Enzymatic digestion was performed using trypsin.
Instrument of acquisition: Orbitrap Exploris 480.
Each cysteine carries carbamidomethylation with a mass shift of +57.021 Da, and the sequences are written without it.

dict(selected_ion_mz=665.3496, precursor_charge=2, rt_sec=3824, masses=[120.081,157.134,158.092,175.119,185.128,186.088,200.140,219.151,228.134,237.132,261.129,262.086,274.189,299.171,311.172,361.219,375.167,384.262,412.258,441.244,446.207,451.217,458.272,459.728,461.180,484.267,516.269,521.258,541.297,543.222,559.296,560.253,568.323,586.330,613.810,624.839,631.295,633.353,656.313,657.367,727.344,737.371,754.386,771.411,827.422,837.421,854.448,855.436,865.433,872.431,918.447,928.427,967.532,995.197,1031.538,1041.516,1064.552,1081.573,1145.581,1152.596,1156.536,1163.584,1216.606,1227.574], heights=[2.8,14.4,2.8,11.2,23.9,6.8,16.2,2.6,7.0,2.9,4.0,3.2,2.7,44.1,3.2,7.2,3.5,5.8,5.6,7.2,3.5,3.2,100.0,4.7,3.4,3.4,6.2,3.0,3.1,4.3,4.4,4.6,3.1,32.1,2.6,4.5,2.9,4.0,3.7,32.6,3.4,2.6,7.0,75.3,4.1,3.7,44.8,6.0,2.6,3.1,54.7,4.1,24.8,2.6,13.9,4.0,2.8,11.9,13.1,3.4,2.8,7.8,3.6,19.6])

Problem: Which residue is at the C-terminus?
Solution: Arginine (R).

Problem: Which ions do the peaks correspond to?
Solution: 157.134 -> a2+, 158.092 -> y1-NH3+, 175.119 -> y1+, 185.128 -> b2+, 186.088 -> internal AN, 200.140 -> internal NL-CO, 228.134 -> internal NL, 261.129 -> internal LM[+15.9949], 262.086 -> internal M[+15.9949]N, 274.189 -> y2+, 299.171 -> b3+, 361.219 -> y3+, 375.167 -> internal NLM[+15.9949], 384.262 -> a4+, 412.258 -> b4+, 441.244 -> y4-NH3+, 446.207 -> internal ANLM[+15.9949], 451.217 -> y8-NH3++, 458.272 -> y4+, 459.728 -> y8++, 461.180 -> internal M[+15.9949]NAQ, 484.267 -> y9-CH4SO++, 516.269 -> y9++, 559.296 -> b5+, 568.323 -> y5-H2O+, 586.330 -> y5+, 633.353 -> p-CH4SO++, 656.313 -> b6-NH3+, 657.367 -> y6+, 727.344 -> b7-NH3+, 754.386 -> y7-NH3+, 771.411 -> y7+, 854.448 -> y8-CH4SO+, 872.431 -> b8+, 918.447 -> y8+, 967.532 -> y9-CH4SO+, 1031.538 -> y9+, 1081.573 -> y10-CH4SO+, 1145.581 -> y10+, 1216.606 -> y11+

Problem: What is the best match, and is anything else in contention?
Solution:
* LANLM[+15.9949]NAQPSVR: 99%

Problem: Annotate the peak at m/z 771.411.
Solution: m/z 771.411 is identified as y7+, representing the last 7 residues (NAQPSVR), charge 1+.

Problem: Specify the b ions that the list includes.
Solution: b2, b3, b4, b5 and b8.